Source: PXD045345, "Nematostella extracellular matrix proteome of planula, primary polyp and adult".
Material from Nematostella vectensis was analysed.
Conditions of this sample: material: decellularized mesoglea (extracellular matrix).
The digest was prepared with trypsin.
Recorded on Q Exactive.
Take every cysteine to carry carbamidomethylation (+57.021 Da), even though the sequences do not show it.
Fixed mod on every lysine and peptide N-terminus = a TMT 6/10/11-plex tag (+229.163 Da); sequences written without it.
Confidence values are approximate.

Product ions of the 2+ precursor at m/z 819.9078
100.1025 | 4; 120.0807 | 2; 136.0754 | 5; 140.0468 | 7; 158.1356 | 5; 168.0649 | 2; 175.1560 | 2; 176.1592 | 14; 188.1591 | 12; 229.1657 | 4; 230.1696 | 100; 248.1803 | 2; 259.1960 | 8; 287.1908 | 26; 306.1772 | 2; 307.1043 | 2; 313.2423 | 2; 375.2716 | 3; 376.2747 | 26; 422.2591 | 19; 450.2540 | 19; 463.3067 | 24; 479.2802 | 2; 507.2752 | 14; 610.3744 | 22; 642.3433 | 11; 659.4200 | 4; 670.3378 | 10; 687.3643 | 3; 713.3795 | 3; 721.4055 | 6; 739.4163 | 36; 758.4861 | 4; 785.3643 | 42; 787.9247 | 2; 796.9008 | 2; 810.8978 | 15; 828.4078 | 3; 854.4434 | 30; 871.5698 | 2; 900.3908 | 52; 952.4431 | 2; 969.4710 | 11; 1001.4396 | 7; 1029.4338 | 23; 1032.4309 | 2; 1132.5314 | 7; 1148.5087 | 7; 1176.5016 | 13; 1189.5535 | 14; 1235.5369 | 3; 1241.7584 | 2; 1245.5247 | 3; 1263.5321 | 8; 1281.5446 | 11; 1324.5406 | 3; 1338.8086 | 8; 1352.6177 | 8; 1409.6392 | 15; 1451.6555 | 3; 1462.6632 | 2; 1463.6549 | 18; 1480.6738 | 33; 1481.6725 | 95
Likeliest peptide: GYGYDDEFSK
Estimated confidence: 99%
Other contenders: -
Elemental formula: C69[13C]8H109N13[15N]2O24 | Calculated monoisotopic mass: 1637.7979 Da | Error: +1.9 ppm | Explained intensity: 68% | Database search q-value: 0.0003 | Protein match: MRH domain-containing protein (NEMVEDRAFT_v1g238581, A7RIP3) | Organism: Nematostella vectensis | Observed mass: 1637.801 Da | Order not fixed by the main ion series: none
Fragment assignments:
100.1025 | 4 "n/a"; 120.0807 | 2 "immonium F"; 136.0754 | 5 "immonium Y"; 140.0468 | 7 "n/a"; 158.1356 | 5 "n/a"; 168.0649 | 2 "n/a"; 175.1560 | 2 "n/a"; 176.1592 | 14 "n/a"; 188.1591 | 12 "n/a"; 229.1657 | 4 "n/a"; 230.1696 | 100 "intact tag"; 248.1803 | 2 "n/a"; 259.1960 | 8 "a1"; 287.1908 | 26 "b1"; 306.1772 | 2 "n/a"; 307.1043 | 2 "n/a"; 313.2423 | 2 "n/a"; 375.2716 | 3 "n/a"; 376.2747 | 26 "y1"; 422.2591 | 19 "a2"; 450.2540 | 19 "b2"; 463.3067 | 24 "y2"; 479.2802 | 2 "a3"; 507.2752 | 14 "b3"; 610.3744 | 22 "y3"; 642.3433 | 11 "a4"; 659.4200 | 4 "n/a"; 670.3378 | 10 "b4"; 687.3643 | 3 "n/a"; 713.3795 | 3 "n/a"; 721.4055 | 6 "y4-H2O"; 739.4163 | 36 "y4"; 758.4861 | 4 "n/a"; 785.3643 | 42 "b5"; 787.9247 | 2 "n/a"; 796.9008 | 2 "n/a"; 810.8978 | 15 "p-H2O^2+"; 828.4078 | 3 "n/a"; 854.4434 | 30 "y5"; 871.5698 | 2 "n/a"; 900.3908 | 52 "b6"; 952.4431 | 2 "y6-NH3"; 969.4710 | 11 "y6"; 1001.4396 | 7 "a7"; 1029.4338 | 23 "b7"; 1032.4309 | 2 "n/a"; 1132.5314 | 7 "y7"; 1148.5087 | 7 "a8"; 1176.5016 | 13 "b8"; 1189.5535 | 14 "y8"; 1235.5369 | 3 "a9"; 1241.7584 | 2 "n/a"; 1245.5247 | 3 "b9-H2O"; 1263.5321 | 8 "b9"; 1281.5446 | 11 "n/a"; 1324.5406 | 3 "n/a"; 1338.8086 | 8 "n/a"; 1352.6177 | 8 "y9"; 1409.6392 | 15 "n/a"; 1451.6555 | 3 "n/a"; 1462.6632 | 2 "n/a"; 1463.6549 | 18 "n/a"; 1480.6738 | 33 "n/a"; 1481.6725 | 95 "n/a"